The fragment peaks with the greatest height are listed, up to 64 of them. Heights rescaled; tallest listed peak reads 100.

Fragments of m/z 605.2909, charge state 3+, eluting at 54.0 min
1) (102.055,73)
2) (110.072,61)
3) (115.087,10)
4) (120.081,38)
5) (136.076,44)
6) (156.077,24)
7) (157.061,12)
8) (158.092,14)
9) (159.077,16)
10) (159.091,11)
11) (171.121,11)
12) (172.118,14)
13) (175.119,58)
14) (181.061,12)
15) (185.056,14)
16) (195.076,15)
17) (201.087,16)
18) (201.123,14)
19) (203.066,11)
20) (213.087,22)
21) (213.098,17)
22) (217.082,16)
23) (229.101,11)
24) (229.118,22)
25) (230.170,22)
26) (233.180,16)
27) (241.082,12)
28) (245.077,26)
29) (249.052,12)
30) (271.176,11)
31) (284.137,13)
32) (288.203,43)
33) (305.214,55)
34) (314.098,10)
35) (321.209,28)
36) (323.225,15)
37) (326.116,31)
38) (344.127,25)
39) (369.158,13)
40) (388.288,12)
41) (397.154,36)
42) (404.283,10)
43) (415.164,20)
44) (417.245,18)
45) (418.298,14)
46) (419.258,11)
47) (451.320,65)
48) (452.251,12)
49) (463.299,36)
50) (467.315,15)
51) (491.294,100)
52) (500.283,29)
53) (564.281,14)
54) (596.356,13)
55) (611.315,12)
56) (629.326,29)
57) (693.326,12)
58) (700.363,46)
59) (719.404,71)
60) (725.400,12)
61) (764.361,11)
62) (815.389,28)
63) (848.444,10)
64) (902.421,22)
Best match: (tmtpro)-WLDESDAEM(ox)ELR
Estimated probability: 99%
Modified residues: a TMTpro tag on the N-terminus and oxidation on M9; Calculated monoisotopic mass: 1812.8525 Da; Precursor error: -0.9 ppm; Bond coverage: 9 of 11; Protein's organism: Homo sapiens; Residues whose order the peaks leave open: L2-D3, S5-D6
Peak identities:
1) (102.055,73) = immonium E
2) (110.072,61) = ?
3) (115.087,10) = ?
4) (120.081,38) = ?
5) (136.076,44) = ?
6) (156.077,24) = ?
7) (157.061,12) = ?
8) (158.092,14) = y1-NH3
9) (159.077,16) = ?
10) (159.091,11) = immonium W
11) (171.121,11) = ?
12) (172.118,14) = ?
13) (175.119,58) = y1
14) (181.061,12) = ?
15) (185.056,14) = ?
16) (195.076,15) = ?
17) (201.087,16) = ?
18) (201.123,14) = ?
19) (203.066,11) = ?
20) (213.087,22) = ?
21) (213.098,17) = ?
22) (217.082,16) = ?
23) (229.101,11) = ?
24) (229.118,22) = ?
25) (230.170,22) = ?
26) (233.180,16) = ?
27) (241.082,12) = ?
28) (245.077,26) = ?
29) (249.052,12) = ?
30) (271.176,11) = y2-NH3
31) (284.137,13) = ?
32) (288.203,43) = y2
33) (305.214,55) = tag ion
34) (314.098,10) = ?
35) (321.209,28) = ?
36) (323.225,15) = ?
37) (326.116,31) = ?
38) (344.127,25) = ?
39) (369.158,13) = ?
40) (388.288,12) = ?
41) (397.154,36) = ?
42) (404.283,10) = ?
43) (415.164,20) = ?
44) (417.245,18) = y3
45) (418.298,14) = ?
46) (419.258,11) = ?
47) (451.320,65) = ?
48) (452.251,12) = ?
49) (463.299,36) = a1
50) (467.315,15) = ?
51) (491.294,100) = b1
52) (500.283,29) = y4-CH4SO
53) (564.281,14) = y4
54) (596.356,13) = ?
55) (611.315,12) = ?
56) (629.326,29) = y5-CH4SO
57) (693.326,12) = y5
58) (700.363,46) = y6-CH4SO
59) (719.404,71) = b3
60) (725.400,12) = ?
61) (764.361,11) = y6
62) (815.389,28) = y7-CH4SO
63) (848.444,10) = b4
64) (902.421,22) = y8-CH4SO

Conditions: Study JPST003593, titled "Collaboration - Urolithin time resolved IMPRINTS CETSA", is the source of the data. The sample material stems from Homo sapiens. The proteins had been digested by trypsin. The measurements used Q Exactive as the mass spectrometer and HCD for fragmentation.